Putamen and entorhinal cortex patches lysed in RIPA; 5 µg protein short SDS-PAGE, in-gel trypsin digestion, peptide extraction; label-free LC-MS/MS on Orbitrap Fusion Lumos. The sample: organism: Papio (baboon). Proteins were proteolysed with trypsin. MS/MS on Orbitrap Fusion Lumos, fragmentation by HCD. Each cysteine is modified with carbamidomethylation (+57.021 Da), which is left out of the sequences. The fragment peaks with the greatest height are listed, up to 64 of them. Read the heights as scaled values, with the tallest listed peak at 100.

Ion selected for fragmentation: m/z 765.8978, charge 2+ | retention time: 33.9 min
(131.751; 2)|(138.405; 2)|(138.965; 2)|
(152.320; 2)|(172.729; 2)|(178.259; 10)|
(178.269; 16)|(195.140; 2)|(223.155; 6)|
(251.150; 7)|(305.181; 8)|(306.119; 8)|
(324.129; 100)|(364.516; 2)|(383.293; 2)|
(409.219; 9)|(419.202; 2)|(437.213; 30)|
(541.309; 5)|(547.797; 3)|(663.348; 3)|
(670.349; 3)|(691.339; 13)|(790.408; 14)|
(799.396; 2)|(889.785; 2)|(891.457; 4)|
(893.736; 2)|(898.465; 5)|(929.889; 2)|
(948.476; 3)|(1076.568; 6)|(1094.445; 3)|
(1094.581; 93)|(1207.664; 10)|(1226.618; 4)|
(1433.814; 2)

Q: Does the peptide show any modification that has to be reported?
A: Modifications to report: none.

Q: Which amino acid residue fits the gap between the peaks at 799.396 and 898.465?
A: With a residue mass of 99.068, valine (V) matches the gap of 99.069.

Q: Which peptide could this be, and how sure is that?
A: DAHIPVVEEHVTGK - 0.99

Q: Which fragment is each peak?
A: y3 +TGK 305.181; y5 +HV 541.309; y6 +E 670.349; y7 +E 799.396; y8 +V 898.465; y10 +PV 1094.581; y10++ 547.797; y11 +I 1207.664; b3 +DAH 324.129; b4 +I 437.213; b11 1226.618; y10-H2O 1076.568; b3-H2O 306.119; b4-H2O 419.202; a4 409.219; internal HI-CO 223.155; internal HI 251.150; internal PVVEEH 691.339

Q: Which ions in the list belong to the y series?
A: y3, y5, y6, y7, y8, y10 and y11.

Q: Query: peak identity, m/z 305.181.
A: The peak at m/z 305.181 belongs to y3, i.e. the last 3 residues (TGK), charge 1+.

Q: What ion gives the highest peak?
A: The signal at m/z 324.129 corresponds to b3, namely the first 3 residues (DAH), charge 1+.

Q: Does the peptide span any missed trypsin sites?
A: No, none.